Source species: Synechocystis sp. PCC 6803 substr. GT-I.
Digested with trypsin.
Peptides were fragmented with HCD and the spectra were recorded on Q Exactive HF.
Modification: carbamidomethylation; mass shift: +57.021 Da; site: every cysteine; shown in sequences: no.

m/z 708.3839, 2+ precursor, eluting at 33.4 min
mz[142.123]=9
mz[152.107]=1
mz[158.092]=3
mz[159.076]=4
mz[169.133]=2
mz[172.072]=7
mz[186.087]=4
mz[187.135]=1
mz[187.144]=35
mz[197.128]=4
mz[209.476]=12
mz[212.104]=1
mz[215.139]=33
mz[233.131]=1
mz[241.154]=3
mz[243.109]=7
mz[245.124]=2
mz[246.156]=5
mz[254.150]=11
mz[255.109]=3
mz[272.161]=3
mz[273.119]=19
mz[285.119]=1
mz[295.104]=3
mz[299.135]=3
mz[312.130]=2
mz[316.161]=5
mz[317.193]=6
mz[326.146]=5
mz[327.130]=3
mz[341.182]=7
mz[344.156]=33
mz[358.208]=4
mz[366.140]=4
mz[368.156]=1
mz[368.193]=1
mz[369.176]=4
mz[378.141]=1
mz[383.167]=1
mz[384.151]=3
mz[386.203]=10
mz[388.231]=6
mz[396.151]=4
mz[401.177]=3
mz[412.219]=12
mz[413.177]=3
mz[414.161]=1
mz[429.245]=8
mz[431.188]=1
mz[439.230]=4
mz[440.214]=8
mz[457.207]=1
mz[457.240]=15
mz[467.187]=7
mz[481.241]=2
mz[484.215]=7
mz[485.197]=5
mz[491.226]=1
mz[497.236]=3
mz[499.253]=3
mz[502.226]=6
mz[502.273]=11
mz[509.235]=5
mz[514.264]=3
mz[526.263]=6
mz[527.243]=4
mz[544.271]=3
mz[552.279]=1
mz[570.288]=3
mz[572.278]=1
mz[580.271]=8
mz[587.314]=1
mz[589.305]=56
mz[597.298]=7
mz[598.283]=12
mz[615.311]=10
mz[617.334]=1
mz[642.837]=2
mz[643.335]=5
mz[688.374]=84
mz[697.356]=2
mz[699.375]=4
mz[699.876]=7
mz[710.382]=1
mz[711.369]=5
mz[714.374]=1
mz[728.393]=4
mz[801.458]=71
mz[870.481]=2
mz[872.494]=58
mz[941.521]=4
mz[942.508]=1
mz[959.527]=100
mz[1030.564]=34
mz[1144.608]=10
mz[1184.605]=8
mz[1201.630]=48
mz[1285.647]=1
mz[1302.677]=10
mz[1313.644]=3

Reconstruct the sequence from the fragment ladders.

The precursor ion at m/z 708.3839 carries charge 2+, so its neutral mass is 1414.753 Da.

y-ion series, C-terminus onward, starting at 19.018 (water plus a proton):
y2 246.156: +227.138 = possibly A + R, or L/I + N, or Q + V
y3 317.193: +71.037 = A
y4 388.231: +71.038 = A
y5 502.273: +114.042 = N
y6 589.305: +87.032 = S
y7 688.374: +99.069 = V
y8 801.458: +113.084 = L/I
y9 872.494: +71.036 = A
y10 959.527: +87.033 = S
y11 1030.564: +71.037 = A
y12 1144.608: +114.044 = N
y13 1201.630: +57.022 = G
y14 1302.677: +101.047 = T
How far from the last y ion to MH+? 113.08 = L/I

b ions in order from the N-terminus, measured from a proton (1.007):
b2 215.139: +214.132 = possibly L/I + T
b3 272.161: +57.022 = G
b4 386.203: +114.042 = N
b5 457.240: +71.037 = A
b6 544.271: +87.031 = S
b7 615.311: +71.040 = A
b8 728.393: +113.082 = L/I

So far the sequence reads LTGNASALVSNAA(227.138 Da), with masses in place of the unread parts. Leu and Ile weigh the same, so both are written L.

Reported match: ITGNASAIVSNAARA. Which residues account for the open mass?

227.138 Da is RA, whose residues add up to 227.138.
Total: 1414.753 Da calculated, 1414.753 Da from the precursor.

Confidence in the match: secure, 99%
Interpreted peaks:
246.156: y2+
317.193: y3+
388.231: y4+
502.273: y5+
589.305: y6+
688.374: y7+
801.458: y8+
872.494: y9+
959.527: y10+
1030.564: y11+
1144.608: y12+
1201.630: y13+
1302.677: y14+
215.139: b2+
272.161: b3+
386.203: b4+
457.240: b5+
544.271: b6+
615.311: b7+
728.393: b8+
572.278: y6-NH3+
941.521: y10-H2O+
942.508: y10-NH3+
1184.605: y13-NH3+
1285.647: y14-NH3+
642.837: y14-H2O++
643.335: y14-NH3++
197.128: b2-H2O+
254.150: b3-H2O+
368.193: b4-H2O+
369.176: b4-NH3+
439.230: b5-H2O+
440.214: b5-NH3+
526.263: b6-H2O+
527.243: b6-NH3+
597.298: b7-H2O+
598.283: b7-NH3+
710.382: b8-H2O+
711.369: b8-NH3+
187.144: a2+
358.208: a4+
429.245: a5+
587.314: a7+
699.375: p-H2O++
699.876: p-NH3++
158.092: int. NA-CO
159.076: int. TG
172.072: int. GN
186.087: int. NA
243.109: int. GNA
255.109: int. TGN-H2O
273.119: int. TGN
344.156: int. TGNA